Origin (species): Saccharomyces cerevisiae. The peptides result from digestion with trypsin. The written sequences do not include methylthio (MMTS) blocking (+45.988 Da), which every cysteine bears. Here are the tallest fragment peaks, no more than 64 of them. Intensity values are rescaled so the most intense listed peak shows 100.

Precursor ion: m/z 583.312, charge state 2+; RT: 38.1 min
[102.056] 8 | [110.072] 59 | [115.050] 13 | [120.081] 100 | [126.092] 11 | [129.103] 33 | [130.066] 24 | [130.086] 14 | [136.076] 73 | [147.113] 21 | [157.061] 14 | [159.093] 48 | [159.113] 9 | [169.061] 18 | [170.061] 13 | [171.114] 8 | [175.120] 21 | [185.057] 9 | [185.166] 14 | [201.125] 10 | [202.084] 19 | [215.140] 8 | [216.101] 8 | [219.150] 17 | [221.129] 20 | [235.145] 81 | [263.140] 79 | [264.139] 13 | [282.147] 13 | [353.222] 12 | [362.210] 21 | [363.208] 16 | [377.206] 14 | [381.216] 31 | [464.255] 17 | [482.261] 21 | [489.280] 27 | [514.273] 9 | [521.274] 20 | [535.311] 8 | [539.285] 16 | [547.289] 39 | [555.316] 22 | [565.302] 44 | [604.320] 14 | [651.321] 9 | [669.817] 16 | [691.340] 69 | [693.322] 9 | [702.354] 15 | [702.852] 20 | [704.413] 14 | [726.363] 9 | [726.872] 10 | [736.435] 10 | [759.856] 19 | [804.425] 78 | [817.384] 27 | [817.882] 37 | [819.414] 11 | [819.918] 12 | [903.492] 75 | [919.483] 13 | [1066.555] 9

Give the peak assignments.
ion	m/z
immonium Y	136.08
y1	175.12
a2	235.15
b2	263.14
b3	362.21
y4	489.28
y6	691.34
y7	804.43
y8	903.49
y9	1066.56

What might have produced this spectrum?
VYVISDSLNR, confident